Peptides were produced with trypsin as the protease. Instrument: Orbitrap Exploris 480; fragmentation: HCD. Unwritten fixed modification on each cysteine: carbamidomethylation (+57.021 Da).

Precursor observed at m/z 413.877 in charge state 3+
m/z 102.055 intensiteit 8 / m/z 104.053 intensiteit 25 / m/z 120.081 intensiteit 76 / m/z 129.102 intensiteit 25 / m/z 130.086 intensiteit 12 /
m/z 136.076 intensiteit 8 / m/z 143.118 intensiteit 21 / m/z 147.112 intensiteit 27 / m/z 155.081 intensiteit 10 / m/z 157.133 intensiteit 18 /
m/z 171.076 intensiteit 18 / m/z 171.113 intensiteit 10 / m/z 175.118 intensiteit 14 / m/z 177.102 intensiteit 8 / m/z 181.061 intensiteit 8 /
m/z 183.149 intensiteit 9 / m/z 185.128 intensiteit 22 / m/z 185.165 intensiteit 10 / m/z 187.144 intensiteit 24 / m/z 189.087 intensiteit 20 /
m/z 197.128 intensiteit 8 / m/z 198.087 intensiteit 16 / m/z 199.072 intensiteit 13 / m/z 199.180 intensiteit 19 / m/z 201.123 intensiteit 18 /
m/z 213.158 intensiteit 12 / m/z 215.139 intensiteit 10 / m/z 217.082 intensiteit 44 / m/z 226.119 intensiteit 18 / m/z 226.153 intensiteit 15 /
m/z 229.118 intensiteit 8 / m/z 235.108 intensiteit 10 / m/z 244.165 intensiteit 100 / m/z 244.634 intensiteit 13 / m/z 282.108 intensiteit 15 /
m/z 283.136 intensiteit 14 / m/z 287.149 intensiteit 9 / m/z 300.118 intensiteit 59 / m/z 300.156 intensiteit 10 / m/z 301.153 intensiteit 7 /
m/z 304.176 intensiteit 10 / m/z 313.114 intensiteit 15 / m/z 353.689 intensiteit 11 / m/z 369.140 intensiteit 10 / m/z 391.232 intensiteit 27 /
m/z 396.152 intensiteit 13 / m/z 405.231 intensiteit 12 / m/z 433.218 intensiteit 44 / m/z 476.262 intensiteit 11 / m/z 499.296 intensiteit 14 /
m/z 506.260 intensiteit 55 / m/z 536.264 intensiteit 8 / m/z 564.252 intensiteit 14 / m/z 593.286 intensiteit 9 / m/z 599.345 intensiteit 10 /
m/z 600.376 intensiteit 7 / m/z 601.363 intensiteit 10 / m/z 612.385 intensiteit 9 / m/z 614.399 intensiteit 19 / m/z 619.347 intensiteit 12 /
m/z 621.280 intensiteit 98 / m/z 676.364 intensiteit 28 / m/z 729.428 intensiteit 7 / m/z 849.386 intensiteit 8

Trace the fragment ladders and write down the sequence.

The precursor at m/z 413.877, charge 3+, has a neutral mass of 1238.609 Da.

y series read C-terminus first; origin at water plus a proton (19.018):
y1 147.112: +128.094 = K
y2 244.165: +97.053 = P
y3 391.232: +147.067 = F
y4 506.260: +115.028 = D
y5 619.347: +113.087 = L/I
y6 676.364: +57.017 = G
Taking the last y ion from MH+ leaves 563.25 = a gap, not read here

b ladder, starting at 1.007 for a proton, read from the N-terminus:
b2 304.176: +303.169 = a gap that may be F + R (this step gives no order)
b3 433.218: +129.042 = E
b5 621.280: +188.062 = a gap that may be G + M, or S + T (this step gives no order)
b7 849.386: +228.106 = a gap that may be D + L/I, or E + V, or M + P (this step gives no order)
Final b -> MH+ less water: 372.22 = a gap, not read here

Joining the ladders at b 433.218 and y 676.364: 131.04 = M

Together the steps give (303.169 Da)EMGLDFPK, with each open stretch written as its mass. Mass does not tell L from I, so L stands for either.

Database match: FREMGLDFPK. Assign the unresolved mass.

FR accounts for the 303.169 gap (calc. 303.170).
Peptide mass: 1238.612 Da (calculated).

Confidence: 0.99
Annotated peaks: 102.055: imm. E, 104.053: imm. M, 120.081: imm. F, 129.102: y(1)-H2O, 130.086: y(1)-NH3, 143.118: int(GL-CO), 147.112: y(1), 171.113: int(GL), 201.123: int(LD-CO), 226.153: y(2)-H2O, 229.118: int(LD), 244.165: y(2), 287.149: b(2)-NH3, 304.176: b(2), 391.232: y(3), 433.218: b(3), 506.260: y(4), 593.286: a(5), 619.347: y(5), 621.280: b(5), 676.364: y(6), 849.386: b(7)